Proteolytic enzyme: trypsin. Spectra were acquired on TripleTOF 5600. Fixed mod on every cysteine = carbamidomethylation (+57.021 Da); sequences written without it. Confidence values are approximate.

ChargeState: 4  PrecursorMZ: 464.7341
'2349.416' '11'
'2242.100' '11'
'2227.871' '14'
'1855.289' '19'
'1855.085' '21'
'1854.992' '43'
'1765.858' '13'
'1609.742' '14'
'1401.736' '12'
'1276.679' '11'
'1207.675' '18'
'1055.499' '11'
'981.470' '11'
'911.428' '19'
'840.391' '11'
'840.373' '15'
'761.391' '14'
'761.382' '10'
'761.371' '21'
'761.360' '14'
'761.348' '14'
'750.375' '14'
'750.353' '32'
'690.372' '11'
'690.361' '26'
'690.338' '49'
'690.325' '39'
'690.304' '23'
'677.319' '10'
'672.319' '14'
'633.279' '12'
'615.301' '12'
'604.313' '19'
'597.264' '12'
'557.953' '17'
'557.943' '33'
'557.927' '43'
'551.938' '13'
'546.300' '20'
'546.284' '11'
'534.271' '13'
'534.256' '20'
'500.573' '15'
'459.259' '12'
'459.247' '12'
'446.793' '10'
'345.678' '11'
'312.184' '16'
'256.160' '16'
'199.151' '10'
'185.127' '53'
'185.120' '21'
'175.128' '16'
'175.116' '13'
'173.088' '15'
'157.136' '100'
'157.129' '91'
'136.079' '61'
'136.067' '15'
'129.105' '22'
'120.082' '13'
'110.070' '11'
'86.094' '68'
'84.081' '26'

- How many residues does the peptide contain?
  The peptide is 18 residues long.

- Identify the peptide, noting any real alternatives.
  1. ALATGEKGFGYAGSSFHR, 99%

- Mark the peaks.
  175.116 y1, 312.184 y2, 459.247 y3, 546.284 y4, 690.338 y6, 761.371 y7, 981.470 y9, 750.353 y14++, 500.573 y14+++, 534.256 y15+++, 557.927 y16+++, 185.127 b2, 615.301 y5-H2O, 672.319 y6-H2O, 157.136 a2, 84.081 K-NH3 immonium, 86.094 L/I immonium, 110.070 H immonium, 120.082 F immonium